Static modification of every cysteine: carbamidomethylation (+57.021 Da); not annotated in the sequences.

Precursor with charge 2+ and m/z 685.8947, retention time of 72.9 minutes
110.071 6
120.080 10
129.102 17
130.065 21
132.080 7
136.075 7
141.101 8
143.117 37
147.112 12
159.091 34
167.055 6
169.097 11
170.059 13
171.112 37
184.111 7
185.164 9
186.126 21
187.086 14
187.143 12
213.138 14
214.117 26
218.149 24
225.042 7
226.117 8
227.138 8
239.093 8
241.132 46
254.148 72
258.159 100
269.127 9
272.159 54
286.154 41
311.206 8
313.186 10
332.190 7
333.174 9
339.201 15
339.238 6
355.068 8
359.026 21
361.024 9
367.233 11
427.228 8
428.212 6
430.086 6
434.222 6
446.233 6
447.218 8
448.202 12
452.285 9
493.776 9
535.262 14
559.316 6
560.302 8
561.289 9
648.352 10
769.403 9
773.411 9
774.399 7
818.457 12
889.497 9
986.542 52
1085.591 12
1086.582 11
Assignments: 129.102 -> y1-H2O | 143.117 -> a2 | 147.112 -> y1 | 171.112 -> b2 | 218.149 -> y2 | 226.117 -> int(PAG) | 254.148 -> b3-H2O | 272.159 -> b3 | 333.174 -> y3 | 339.201 -> int(LPAG) | 367.233 -> b4-H2O | 434.222 -> y4 | 452.285 -> int(PAGLL) | 493.776 -> y10^2+ | 648.352 -> y6 | 818.457 -> y8 | 889.497 -> y9 | 986.542 -> y10
Top hit: GITLPAGLLTTDAK (almost certain)
Modifications: none
Molecular formula: C61H107N15O20
Mass error: -5.0 ppm
Explained intensity: 39%
Bond coverage: 10 of 13
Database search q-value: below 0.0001
Taxon: Nitrospira moscoviensis
Residues whose order the peaks leave open: G1-I2, G7-L8, L9-T10

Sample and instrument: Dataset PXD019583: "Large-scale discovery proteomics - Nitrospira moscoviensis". Species: Nitrospira moscoviensis. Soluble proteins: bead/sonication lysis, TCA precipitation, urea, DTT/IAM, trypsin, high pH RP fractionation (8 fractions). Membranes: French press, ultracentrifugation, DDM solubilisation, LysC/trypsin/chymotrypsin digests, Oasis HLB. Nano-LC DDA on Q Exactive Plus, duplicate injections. The sample: run type: fraction series; strain: M-1; genome: NZ_CP011801.1; material: cells; medium: NOB mineral salts medium with nitrite; setting: membrane bioreactor, steady state; extract: soluble protein fraction, high pH reversed-phase fractionated; fraction: high pH fraction 6. Digestion enzyme: trypsin.